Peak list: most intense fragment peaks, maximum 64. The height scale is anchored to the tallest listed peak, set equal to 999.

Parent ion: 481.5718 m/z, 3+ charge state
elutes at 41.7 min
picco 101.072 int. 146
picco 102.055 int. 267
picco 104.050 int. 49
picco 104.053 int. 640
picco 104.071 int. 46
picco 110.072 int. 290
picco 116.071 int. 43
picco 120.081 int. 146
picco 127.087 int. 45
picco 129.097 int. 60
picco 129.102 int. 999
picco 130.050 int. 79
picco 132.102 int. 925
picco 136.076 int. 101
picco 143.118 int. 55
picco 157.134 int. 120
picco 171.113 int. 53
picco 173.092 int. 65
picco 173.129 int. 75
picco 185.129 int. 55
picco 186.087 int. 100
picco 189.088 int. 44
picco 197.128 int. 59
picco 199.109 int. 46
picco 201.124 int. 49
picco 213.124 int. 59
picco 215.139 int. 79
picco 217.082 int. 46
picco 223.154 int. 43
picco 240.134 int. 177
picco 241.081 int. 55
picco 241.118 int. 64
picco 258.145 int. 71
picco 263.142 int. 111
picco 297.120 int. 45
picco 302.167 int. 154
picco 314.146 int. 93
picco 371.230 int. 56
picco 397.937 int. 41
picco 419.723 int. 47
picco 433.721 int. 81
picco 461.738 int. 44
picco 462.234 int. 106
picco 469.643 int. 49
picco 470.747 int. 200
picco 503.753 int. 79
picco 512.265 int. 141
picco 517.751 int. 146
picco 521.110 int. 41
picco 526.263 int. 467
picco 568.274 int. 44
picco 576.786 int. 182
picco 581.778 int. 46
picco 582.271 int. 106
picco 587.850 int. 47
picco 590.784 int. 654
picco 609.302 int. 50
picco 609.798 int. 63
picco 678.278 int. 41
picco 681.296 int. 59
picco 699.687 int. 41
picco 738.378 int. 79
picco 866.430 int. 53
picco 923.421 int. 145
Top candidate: KEIETHQGQEML (confidence 99%)
Error: +4.5 ppm; Matched intensity: 54%; Cleavages seen: 8 of 11; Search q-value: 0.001; Protein's organism: Homo sapiens; Residues whose order the peaks leave open: K1-E2, E4-H6
Peak labels: y1 (132.102); y2 (263.142); b2 (258.145); b3 (371.230); b6 (738.378); b7 (866.430); b7++ (433.721); b8++ (462.234); b9++ (526.263); b10++ (590.784); b2-H2O (240.134); b2-NH3 (241.118); b9-NH3++ (517.751); b10-H2O++ (581.778); b10-NH3++ (582.271); internal QG (186.087); internal QGQ (314.146); Imm-Q (101.072); Imm-E (102.055); Imm-M (104.053); Imm-H (110.072)

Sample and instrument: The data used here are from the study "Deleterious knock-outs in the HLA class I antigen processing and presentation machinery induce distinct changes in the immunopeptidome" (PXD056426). The material is from Homo sapiens. Experimental condition: strain: HAP1; material: cultured cells; extract: HLA class I immunopeptides (W6/32 immunoprecipitation). Protease: none. Recorded with HCD fragmentation (instrument: Q Exactive HF).